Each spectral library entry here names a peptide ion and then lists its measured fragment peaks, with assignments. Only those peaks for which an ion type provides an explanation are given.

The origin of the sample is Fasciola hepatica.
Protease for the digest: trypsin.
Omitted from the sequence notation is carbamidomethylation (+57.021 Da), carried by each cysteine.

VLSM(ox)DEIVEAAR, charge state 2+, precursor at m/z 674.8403
185.167: 0.08 = a2
213.161: 0.08 = b2
246.156: 0.03 = y2
317.197: 0.07 = y3
350.099: 0.03 = int. SM(ox)D
446.234: 0.15 = y4
447.223: 0.03 = b4
545.308: 0.13 = y5
559.768: 0.02 = y10-H2O++
562.251: 0.04 = b5
625.306: 0.03 = y11++
658.389: 0.15 = y6
666.318: 0.02 = precursor-NH3++
769.430: 0.04 = y7-H2O
786.370: 0.02 = b7-H2O
787.436: 0.07 = y7
804.378: 0.04 = b7
885.430: 0.03 = b8-H2O
902.453: 0.24 = y8
1032.491: 0.03 = b9
1049.491: 0.08 = y9
1136.522: 0.52 = y10
1348.673: 1.00 = precursor
Confidence in the match: confident

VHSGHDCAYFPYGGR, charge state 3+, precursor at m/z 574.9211
120.080: 0.11 = imm(F)
136.075: 0.12 = imm(Y)
423.668: 0.07 = b8-H2O++
452.226: 0.27 = y4
518.245: 0.06 = b5
532.253: 0.10 = y5-NH3
549.279: 0.30 = y5
633.265: 0.10 = b6
671.790: 0.06 = y11++
696.344: 0.12 = y6
793.295: 0.22 = b7
836.341: 0.15 = a8
846.341: 0.08 = b8-H2O
859.405: 0.34 = y7
864.338: 0.37 = b8
930.457: 0.13 = y8
999.413: 0.31 = a9
1027.406: 1.00 = b9
1174.474: 0.46 = b10
1486.601: 0.29 = y13
Confidence in the match: confident